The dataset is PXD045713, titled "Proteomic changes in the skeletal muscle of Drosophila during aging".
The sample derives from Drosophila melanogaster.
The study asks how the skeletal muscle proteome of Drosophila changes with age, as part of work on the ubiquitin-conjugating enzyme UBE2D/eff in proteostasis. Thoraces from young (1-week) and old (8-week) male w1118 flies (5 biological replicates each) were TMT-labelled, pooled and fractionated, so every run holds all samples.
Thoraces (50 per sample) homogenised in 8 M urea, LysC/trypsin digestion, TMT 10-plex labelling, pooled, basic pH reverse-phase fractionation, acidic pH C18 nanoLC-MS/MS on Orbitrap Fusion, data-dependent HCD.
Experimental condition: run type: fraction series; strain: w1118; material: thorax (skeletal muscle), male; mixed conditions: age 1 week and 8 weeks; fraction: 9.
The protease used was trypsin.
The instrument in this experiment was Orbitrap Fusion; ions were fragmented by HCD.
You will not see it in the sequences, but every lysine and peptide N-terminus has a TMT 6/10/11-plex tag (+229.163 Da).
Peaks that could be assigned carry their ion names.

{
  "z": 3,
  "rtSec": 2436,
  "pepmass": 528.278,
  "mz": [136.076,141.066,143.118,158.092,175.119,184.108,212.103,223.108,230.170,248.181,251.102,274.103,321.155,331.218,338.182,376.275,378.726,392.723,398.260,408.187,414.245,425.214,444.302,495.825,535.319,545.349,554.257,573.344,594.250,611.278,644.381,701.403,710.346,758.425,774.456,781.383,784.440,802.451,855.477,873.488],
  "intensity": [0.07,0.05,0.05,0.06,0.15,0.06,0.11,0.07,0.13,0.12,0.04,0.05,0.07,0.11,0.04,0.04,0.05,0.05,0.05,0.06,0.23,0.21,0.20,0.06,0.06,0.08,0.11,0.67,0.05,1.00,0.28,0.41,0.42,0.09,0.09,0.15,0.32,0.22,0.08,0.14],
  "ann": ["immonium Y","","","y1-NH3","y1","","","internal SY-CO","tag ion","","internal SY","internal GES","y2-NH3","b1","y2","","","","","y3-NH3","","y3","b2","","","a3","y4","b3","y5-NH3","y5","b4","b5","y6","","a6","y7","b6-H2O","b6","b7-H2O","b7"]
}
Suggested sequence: TLEAGTAVGESYR
Confidence: probable
Calculated mass: 1581.8201 Da
Matched intensity: 84%
Bonds covered: 12 of 12
From protein: Rhea, isoform B (rhea, Q9VSL8)
Species: Drosophila melanogaster